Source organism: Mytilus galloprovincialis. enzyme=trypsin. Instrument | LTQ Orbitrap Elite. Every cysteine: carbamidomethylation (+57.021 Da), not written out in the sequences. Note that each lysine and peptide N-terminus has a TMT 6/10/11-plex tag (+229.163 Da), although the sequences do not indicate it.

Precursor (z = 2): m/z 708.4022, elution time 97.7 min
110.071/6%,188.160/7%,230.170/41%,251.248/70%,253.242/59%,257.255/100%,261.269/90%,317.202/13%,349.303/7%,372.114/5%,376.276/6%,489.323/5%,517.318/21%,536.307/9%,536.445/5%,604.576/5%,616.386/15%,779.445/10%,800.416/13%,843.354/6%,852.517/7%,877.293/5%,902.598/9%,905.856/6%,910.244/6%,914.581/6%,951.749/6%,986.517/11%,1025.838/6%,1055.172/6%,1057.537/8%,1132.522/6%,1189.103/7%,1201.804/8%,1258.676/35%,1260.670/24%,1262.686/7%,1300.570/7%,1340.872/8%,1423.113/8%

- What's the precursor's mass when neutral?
  First m/z − 1.00728, then × 2: 1414.790 Da.

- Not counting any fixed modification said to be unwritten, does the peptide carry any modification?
  None to report.

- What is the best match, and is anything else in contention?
  SISVYTCK 99%

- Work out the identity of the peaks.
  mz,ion
230.170,whole tag
317.202,b1
376.276,y1
489.323,a3
517.318,b3
536.307,y2
616.386,b4
779.445,b5
800.416,y4
986.517,y6

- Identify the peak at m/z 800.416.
  m/z 800.416 is assigned as y4, that is, the last 4 residues (YTCK), charge 1+.

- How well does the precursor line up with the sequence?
  Referenced to the computed m/z of 708.4021, the error is +0.2 ppm.

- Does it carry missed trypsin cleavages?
  No missed cleavages.

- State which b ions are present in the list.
  b1, b3, b4 and b5.